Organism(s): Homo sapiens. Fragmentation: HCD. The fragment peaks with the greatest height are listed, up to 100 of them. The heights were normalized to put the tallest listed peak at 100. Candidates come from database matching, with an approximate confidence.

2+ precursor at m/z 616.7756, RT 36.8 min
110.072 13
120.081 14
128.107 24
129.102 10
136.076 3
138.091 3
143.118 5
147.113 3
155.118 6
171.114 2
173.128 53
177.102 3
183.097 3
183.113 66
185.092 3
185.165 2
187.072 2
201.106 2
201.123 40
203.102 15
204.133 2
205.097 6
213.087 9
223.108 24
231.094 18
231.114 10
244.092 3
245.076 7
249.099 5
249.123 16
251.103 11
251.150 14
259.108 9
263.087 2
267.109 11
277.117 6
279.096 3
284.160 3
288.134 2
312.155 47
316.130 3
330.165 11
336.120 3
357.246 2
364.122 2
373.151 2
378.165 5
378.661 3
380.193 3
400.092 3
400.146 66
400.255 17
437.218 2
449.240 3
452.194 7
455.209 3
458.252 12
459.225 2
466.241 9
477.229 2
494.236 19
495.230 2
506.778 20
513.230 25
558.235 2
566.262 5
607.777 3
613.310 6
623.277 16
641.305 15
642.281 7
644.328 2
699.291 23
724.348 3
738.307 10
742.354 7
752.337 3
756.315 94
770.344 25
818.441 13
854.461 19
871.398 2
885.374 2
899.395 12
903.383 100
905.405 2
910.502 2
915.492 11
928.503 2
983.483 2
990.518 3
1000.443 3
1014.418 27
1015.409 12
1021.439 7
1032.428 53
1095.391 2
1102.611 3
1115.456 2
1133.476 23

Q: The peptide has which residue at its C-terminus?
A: It is aspartate (D).

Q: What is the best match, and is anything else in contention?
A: VTEFGGELHED
Certainty: almost certain

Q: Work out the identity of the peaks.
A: imm(H) = 110.072, imm(F) = 120.081, a2 = 173.128, internal FG-CO = 177.102, b2-H2O = 183.113, internal GE = 187.072, b2 = 201.123, internal FG = 205.097, internal GGE = 244.092, y2-H2O = 245.076, internal HE-H2O = 249.099, internal EF-CO = 249.123, internal LH = 251.150, internal EF-H2O = 259.108, y2 = 263.087, internal HE = 267.109, internal EF = 277.117, b3-H2O = 312.155, b3 = 330.165, internal TEF = 378.165, y7 2+ = 378.661, internal ELH = 380.193, y3 = 400.146, a4 = 449.240, y8 2+ = 452.194, b4-H2O = 459.225, b4 = 477.229, y4 = 513.230, y10-H2O 2+ = 558.235, precursor-H2O 2+ = 607.777, y6 = 699.291, y7-H2O = 738.307, y7 = 756.315, y8-H2O = 885.374, y8 = 903.383, y9-H2O = 1014.418, y9 = 1032.428, y10-H2O = 1115.456, y10 = 1133.476

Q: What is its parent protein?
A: CGG triplet repeat-binding protein 1 (CGGBP1, Q9UFW8), residues 27 to 37.